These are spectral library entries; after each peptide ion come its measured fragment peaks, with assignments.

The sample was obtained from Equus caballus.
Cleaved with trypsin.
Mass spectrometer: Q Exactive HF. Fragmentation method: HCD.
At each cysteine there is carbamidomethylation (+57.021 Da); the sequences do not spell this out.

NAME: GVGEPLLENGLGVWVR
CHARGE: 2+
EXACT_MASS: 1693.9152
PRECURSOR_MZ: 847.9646
150.311; 5%
157.097; 15% = b2
159.076; 4% = int GE-CO
170.045; 4%
175.119; 10% = y1
183.149; 19% = int PL-CO
187.071; 23% = int GE
211.144; 22% = int PL
214.119; 24% = b3
228.151; 4%
228.183; 6%
241.117; 4%
274.187; 5% = y2
284.124; 5% = int GEP
315.166; 15% = a4
324.228; 9% = int PLL
343.161; 10% = b4
411.225; 3%
453.271; 8% = int EPLL
460.266; 19% = y3
553.299; 6% = b6
559.334; 3% = y4
567.314; 4% = int PLLEN
616.357; 21% = y5
666.379; 5% = b7
668.379; 5% = y12-NH3 2+
676.887; 57% = y12 2+
729.442; 6% = y6
786.461; 20% = y7
880.467; 4%
900.505; 38% = y8
966.507; 4%
1011.536; 4% = y9-H2O
1012.532; 4% = y9-H2O 13C
1029.547; 59% = y9
1142.631; 49% = y10
1255.712; 15% = y11
1335.757; 5%
1352.769; 100% = y12
1538.835; 5% = y14
Certainty: 0.99

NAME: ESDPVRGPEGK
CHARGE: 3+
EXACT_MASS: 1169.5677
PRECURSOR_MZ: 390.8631
126.055; 9%
129.102; 23% = y1-H2O
130.086; 21% = y1-NH3
133.043; 5%
136.076; 18%
147.113; 44% = y1
147.127; 6%
165.055; 5%
171.076; 10%
175.119; 9%
181.061; 11%
183.085; 5%
196.145; 10%
199.072; 8% = b2-H2O
204.134; 21% = y2
217.136; 7%
228.156; 26%
228.187; 10%
237.128; 8%
244.109; 8%
244.166; 30%
245.129; 9%
249.126; 6%
280.498; 14% = y8 3+
288.203; 11%
307.161; 9%
322.182; 10% = y6 2+
356.071; 14%
371.715; 17% = y7 2+
411.237; 9% = y8-H2O 2+
411.733; 6%
420.241; 100% = y8 2+
477.755; 7% = y9 2+
487.249; 8% = y5
504.251; 10%
541.287; 6%
633.285; 13%
636.345; 14% = int PVRGPE
643.353; 6% = y6
693.379; 6%
Certainty: 0.99